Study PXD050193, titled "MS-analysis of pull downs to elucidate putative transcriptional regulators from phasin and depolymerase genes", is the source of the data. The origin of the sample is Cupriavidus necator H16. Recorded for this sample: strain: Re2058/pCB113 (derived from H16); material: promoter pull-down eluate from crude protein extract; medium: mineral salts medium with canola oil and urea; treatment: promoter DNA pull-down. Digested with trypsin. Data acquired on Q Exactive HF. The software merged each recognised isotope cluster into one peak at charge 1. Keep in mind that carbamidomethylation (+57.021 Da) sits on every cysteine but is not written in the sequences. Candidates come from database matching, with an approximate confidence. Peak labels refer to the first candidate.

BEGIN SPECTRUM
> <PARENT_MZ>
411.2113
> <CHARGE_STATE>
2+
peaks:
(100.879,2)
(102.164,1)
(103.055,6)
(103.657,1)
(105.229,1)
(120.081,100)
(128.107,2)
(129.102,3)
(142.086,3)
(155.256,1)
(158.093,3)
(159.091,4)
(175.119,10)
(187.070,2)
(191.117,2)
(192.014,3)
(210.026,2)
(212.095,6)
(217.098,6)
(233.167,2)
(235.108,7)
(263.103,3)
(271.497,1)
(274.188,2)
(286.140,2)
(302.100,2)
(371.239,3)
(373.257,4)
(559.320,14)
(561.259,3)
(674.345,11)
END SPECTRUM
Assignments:
immonium F 120.081
y1-17 158.093
y1 175.119
internal GE 187.070
a2 235.108
b2 263.103
y2 274.188
internal GEV 286.140
internal DGE 302.100
y3 373.257
y5 559.320
y6 674.345
Call: FDGEVVR
Probability correct: 0.98
Other possibilities: none in contention
Elemental formula: C36H56N10O12
Calculated monoisotopic mass: 820.4079 Da
Precursor error: +0.2 ppm
Matched intensity: 74%
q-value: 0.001
Source protein: DUF2889 domain-containing protein (H16_A0546, Q0KE76)
Neutral mass: 820.408 Da
Residues the ladder does not order: G3-E4